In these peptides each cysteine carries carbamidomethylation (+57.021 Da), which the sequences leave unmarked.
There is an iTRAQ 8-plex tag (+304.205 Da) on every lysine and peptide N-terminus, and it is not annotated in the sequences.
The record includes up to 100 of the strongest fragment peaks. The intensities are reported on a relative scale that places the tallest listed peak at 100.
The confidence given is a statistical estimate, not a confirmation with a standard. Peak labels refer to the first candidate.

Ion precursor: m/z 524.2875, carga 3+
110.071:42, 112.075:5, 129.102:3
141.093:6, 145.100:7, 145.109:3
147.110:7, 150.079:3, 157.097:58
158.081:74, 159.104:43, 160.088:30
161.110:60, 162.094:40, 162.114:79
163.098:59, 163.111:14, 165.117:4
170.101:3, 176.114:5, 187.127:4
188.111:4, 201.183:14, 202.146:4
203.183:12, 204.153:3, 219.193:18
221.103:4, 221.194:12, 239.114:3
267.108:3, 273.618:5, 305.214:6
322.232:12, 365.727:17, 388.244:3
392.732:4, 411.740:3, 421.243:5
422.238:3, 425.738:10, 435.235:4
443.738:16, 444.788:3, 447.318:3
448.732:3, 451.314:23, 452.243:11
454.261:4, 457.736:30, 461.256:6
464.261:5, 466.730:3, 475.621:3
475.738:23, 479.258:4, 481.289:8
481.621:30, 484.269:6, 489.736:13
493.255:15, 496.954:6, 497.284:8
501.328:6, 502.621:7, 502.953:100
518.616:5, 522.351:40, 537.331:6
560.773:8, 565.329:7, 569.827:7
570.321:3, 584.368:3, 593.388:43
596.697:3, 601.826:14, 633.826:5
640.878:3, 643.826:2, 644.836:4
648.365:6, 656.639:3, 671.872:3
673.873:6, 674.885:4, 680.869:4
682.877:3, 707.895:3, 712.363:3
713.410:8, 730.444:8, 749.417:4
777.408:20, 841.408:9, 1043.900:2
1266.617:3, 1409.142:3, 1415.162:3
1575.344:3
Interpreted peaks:
110.071	H immonium
305.214	whole tag
365.727	y4²⁺
421.243	y5-H2O²⁺
451.314	y1
452.243	b1
489.736	b5²⁺
501.328	b2-CH4SO
502.953	prec-CH4SO³⁺
518.616	prec-NH3³⁺
522.351	y2
537.331	a2
560.773	b7²⁺
565.329	b2
593.388	y3
648.365	b3-CH4SO
712.363	b3
730.444	y4
777.408	b4-CH4SO
841.408	b4
Plausible peptides:
1) M(+15.99)IM(+15.99)EHAAK, 99%
Calculated mass: 1569.8468 Da
Precursor mass error: -3.9 ppm
Explained intensity: 29%
Bonds covered: 7 of 7
Neutral mass: 1569.841 Da

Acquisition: The sample is from Phaeodactylum tricornutum. Conditions of this sample: material: cells; fraction: fraction 4. Instrument | LTQ Orbitrap Velos.